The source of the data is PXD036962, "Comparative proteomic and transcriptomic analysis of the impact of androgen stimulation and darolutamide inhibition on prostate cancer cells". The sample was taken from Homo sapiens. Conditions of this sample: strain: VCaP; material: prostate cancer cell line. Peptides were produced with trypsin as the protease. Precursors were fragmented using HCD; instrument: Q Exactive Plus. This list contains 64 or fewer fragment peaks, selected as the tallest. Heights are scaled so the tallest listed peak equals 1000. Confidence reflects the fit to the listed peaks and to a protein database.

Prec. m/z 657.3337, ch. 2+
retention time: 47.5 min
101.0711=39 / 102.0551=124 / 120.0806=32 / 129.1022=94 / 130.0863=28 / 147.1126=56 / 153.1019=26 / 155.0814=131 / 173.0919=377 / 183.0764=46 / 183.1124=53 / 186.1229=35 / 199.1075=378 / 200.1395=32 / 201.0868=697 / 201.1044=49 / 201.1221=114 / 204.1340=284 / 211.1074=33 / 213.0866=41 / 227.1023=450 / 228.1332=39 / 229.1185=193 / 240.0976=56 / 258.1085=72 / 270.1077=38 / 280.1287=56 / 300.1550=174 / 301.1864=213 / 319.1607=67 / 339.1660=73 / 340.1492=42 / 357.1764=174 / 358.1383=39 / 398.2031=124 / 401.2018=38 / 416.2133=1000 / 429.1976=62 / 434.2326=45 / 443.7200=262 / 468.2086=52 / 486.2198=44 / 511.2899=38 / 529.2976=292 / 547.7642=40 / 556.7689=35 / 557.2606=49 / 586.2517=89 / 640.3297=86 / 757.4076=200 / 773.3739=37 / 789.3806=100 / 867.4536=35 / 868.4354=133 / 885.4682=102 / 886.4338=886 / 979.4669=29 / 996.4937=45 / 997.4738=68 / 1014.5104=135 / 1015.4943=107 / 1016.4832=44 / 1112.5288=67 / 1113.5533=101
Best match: AEVEQVELPDGK - 0.99
PTMs: none
Elemental formula: C56H92N14O22
Calculated mass: 1312.6511 Da
Error: +1.4 ppm
Matched intensity: 62%
Bonds covered: 9 of 11
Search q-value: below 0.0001
Residues whose order the peaks leave open: A1-E2, V6-E7
Peak annotations:
101.0711  Q immonium
102.0551  E immonium
129.1022  y(1)-H2O
130.0863  y(1)-NH3
147.1126  y(1)
173.0919  a(2)
183.0764  b(2)-H2O
186.1229  y(2)-H2O
200.1395  int. QV-CO
201.0868  b(2)
201.1221  int. EV-CO
204.1340  y(2)
211.1074  int. EV-H2O
213.0866  int. PD
228.1332  int. QV
229.1185  int. EV
240.0976  int. EQ-H2O
258.1085  int. EQ
270.1077  int. PDG
300.1550  b(3)
319.1607  y(3)
339.1660  int. VEQ-H2O
357.1764  int. VEQ
398.2031  y(4)-H2O
401.2018  a(4)
416.2133  y(4)
429.1976  b(4)
434.2326  y(8)-H2O²⁺
486.2198  int. EVEQ
511.2899  y(5)-H2O
529.2976  y(5)
557.2606  b(5)
640.3297  y(6)-H2O
757.4076  y(7)
867.4536  y(8)-H2O
868.4354  y(8)-NH3
885.4682  y(8)
996.4937  y(9)-H2O
997.4738  y(9)-NH3
1014.5104  y(9)
Probably mixed in: EAPEPMELDGPK/2 at m/z 656.81, with y(3) 301.1864, y(7) 789.3806, y(8) 886.4338, y(10) 1112.5288